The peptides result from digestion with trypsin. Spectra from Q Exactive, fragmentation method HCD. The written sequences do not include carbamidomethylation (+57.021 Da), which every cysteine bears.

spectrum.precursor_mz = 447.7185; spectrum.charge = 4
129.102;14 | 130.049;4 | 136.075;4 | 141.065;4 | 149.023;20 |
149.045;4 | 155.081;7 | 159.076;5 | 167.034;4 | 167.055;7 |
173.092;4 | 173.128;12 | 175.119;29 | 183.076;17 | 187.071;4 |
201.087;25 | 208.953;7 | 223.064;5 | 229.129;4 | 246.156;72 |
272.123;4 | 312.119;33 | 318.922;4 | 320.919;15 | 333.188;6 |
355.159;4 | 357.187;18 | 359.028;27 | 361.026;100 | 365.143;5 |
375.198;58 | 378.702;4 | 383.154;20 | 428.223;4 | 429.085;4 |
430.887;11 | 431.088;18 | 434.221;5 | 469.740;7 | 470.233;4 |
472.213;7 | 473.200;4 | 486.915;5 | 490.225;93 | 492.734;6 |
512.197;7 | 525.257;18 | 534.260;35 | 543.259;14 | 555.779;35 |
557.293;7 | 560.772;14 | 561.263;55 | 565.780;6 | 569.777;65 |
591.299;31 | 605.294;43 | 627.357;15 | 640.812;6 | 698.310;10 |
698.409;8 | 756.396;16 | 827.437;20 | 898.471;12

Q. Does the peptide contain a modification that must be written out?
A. No modifications to list.

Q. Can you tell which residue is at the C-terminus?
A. It is arginine (R).

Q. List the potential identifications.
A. EAEAEKARAEAAADEAR
Match probability: 0.99

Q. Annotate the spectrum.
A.
175.12,y1
246.16,y2
375.20,y3
490.23,y4
561.26,y5
565.78,y11²⁺
486.92,y14³⁺
201.09,b2
543.26,b10²⁺
229.13,y2-NH3
357.19,y3-H2O
472.21,y4-H2O
473.20,y4-NH3
183.08,b2-H2O
312.12,b3-H2O
383.15,b4-H2O
512.20,b5-H2O
434.22,b8-H2O²⁺
469.74,b9-H2O²⁺
470.23,b9-NH3²⁺
534.26,b10-H2O²⁺
569.78,b11-H2O²⁺
605.29,b12-H2O²⁺
640.81,b13-H2O²⁺
173.09,a2
159.08,internal-AD-CO
187.07,internal-AD
272.12,internal-AEA
428.22,internal-ARAE

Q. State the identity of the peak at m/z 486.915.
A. m/z 486.915: y14³⁺, the last 14 residues (AEKARAEAAADEAR), charge 3+.